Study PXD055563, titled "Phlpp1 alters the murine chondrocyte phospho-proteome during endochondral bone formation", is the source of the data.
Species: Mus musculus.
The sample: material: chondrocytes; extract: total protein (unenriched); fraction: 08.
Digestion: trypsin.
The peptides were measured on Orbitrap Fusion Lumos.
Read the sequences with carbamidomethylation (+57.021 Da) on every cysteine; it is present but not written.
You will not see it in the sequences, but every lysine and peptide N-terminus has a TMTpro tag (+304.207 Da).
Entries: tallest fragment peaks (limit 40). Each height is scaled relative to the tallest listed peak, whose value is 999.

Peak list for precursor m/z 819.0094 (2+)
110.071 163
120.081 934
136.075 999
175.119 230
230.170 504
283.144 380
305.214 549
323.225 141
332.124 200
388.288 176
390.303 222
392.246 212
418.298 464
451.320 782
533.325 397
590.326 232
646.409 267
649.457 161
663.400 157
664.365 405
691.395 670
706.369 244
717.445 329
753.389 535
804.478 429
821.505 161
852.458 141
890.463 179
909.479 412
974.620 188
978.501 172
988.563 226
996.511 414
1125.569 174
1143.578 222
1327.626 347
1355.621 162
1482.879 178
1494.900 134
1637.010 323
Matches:
- IDLAVGDVVK (prob. 99%)
Modified residues: only the fixed ones; Chemical formula: C62[13C]14H131N13[15N]4O21; Mass error: -0.9 ppm; Explained intensity: 33%; Backbone bonds with an ion: 7 of 9; Taxon: Mus musculus; Neutral mass: 1636.004 Da
Labelled peaks: 451.32 = y1, 305.21 = cleaved tag, 418.30 = b1, 804.48 = y5-17, 533.33 = b2, 717.45 = b4, 1637.01 = p, 646.41 = b3, 988.56 = b7, 390.30 = a1, 649.46 = y3, 821.51 = y5